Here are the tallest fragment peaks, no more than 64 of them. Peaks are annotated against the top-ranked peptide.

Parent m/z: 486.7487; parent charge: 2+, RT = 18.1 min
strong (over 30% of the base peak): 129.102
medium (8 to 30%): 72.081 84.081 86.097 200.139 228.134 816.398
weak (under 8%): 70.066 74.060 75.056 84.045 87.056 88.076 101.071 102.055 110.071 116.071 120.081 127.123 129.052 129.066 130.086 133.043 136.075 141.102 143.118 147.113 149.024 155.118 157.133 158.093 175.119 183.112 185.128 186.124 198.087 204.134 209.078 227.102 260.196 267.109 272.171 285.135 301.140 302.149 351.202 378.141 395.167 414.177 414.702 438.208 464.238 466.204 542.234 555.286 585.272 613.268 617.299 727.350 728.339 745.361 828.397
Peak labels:
- y(1), 147.11
- y(2), 204.13
- y(3), 351.20
- y(5), 617.30
- y(6), 745.36
- y(7), 816.40
- b(2), 228.13
- y(1)-NH3, 130.09
- y(2)-H2O, 186.12
- y(6)-H2O, 727.35
- y(6)-NH3, 728.34
- a(1), 129.10
- a(2), 200.14
- int. EH, 267.11
- int. HF, 285.14
- int. QEH, 395.17
- int. EHF, 414.18
- int. AQEH, 466.20
- int. QEHF, 542.23
- immonium V, 72.08
- immonium E-H2O, 84.05
- immonium K-NH3, 84.08
- immonium Q, 101.07
- immonium E, 102.06
- immonium H, 110.07
- immonium F, 120.08
Leading candidate: (+57.02)-VAQEHFGK - probable
Modified residues: carbamidomethylation on the N-terminus
Monoisotopic mass: 971.4825 Da
Precursor error: +0.4 ppm
Share of listed intensity explained: 75%
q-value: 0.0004

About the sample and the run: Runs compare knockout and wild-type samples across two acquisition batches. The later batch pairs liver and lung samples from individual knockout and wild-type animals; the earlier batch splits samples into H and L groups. Recorded for this sample: material: lung. The digestion used trypsin. Fragmentation was carried out by HCD.